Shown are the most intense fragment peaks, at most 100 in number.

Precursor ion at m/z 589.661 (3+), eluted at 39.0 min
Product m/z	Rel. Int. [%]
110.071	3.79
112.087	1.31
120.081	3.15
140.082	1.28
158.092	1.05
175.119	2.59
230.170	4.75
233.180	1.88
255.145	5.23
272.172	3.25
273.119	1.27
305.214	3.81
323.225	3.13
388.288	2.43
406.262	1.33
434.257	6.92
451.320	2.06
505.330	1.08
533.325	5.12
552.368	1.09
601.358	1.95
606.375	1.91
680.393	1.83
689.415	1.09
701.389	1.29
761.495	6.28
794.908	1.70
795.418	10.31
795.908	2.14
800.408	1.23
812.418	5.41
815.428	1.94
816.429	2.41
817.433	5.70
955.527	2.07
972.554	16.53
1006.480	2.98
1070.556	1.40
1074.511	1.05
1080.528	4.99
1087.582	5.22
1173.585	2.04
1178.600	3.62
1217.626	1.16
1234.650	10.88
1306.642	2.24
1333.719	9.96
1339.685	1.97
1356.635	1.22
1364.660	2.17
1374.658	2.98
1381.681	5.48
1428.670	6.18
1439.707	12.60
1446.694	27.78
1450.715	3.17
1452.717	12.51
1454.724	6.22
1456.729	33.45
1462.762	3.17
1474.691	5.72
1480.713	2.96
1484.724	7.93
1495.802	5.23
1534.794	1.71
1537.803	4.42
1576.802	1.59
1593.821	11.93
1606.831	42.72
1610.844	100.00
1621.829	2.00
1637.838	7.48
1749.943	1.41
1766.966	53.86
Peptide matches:
#1 (+304.21)-EVFDND(-18.01)GK(+304.21)PR (fairly high)
Elemental formula: C66[13C]14H125N17[15N]4O23
Calculated monoisotopic mass: 1765.9608 Da
Share of listed intensity explained: 30%
Bonds covered: 7 of 9
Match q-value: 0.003
Protein: Protein phosphatase 3 catalytic subunit alpha (Ppp3ca, P63329)
Precursor neutral mass: 1765.961 Da
Residues whose order the peaks leave open: N5-D6, G7-K8
Interpreted peaks: {"imm. R-NH3": 112.087, "imm. F": 120.081, "y1-NH3": 158.092, "y1": 175.119, "y2-NH3": 255.145, "y2": 272.172, "tag ion": 305.214, "a1": 406.262, "b1": 434.257, "a2": 505.330, "b2": 533.325, "b3": 680.393, "y4": 761.495, "b4": 795.418, "y6-NH3": 955.527, "y6": 972.554, "b6": 1006.480, "y7-NH3": 1070.556, "y7": 1087.582, "y8-NH3": 1217.626, "y8": 1234.650, "y9": 1333.719, "b8": 1495.802, "precursor": 1766.966}

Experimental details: The sample originates from Rattus norvegicus. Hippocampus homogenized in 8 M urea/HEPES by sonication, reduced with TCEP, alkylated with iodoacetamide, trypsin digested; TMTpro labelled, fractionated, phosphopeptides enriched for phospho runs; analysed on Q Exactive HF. Experimental condition: material: hippocampus; time: young adult (8 weeks old at start); tmt mix: ethanol gavage and water gavage rats; fraction: 21. enzyme=trypsin. Measurements were performed with Q Exactive HF as the instrument.